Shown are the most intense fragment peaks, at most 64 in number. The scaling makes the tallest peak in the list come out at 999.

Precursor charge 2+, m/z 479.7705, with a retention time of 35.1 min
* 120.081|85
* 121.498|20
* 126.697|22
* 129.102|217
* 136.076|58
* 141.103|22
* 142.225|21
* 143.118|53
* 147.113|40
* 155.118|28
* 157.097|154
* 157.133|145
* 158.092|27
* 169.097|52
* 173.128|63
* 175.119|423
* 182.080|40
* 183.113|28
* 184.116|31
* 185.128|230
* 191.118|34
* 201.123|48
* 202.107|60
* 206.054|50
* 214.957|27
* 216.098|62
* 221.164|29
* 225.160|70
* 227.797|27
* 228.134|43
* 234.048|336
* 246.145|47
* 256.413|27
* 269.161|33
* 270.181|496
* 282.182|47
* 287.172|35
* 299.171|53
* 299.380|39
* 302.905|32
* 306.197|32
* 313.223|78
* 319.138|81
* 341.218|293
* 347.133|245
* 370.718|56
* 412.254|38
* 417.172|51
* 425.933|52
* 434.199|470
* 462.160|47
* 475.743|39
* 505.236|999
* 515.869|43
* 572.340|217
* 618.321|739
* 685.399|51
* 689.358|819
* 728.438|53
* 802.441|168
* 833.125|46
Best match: GVIAIAGSDR (confidence 99%)
PTMs: none
Elemental formula: C40H71N13O14
Intensity explained: 67%
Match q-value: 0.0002
Protein: DNA gyrase subunit A (gyrA, A0A2K8UC59)
Protein positions: 771-780
Protein's organism: Candidatus Thiodictyon
Observed mass: 957.526 Da
Matched peaks: 129.10 = a2, 157.10 = b2, 157.13 = IA-CO internal, 158.09 = y1-NH3, 175.12 = y1, 185.13 = IA internal, 216.10 = AGS internal, 270.18 = b3, 313.22 = a4, 341.22 = b4, 417.17 = y4-NH3, 434.20 = y4, 505.24 = y5, 618.32 = y6, 689.36 = y7, 802.44 = y8

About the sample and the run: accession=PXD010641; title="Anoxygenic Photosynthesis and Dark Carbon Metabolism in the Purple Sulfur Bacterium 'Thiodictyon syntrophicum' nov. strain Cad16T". Sample organism: Candidatus Thiodictyon syntrophicum str. Cad16. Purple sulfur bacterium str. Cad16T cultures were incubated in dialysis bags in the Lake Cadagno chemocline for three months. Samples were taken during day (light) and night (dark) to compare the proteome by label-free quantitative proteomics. For digestion, trypsin was used. Data were collected with HCD fragmentation on Q Exactive.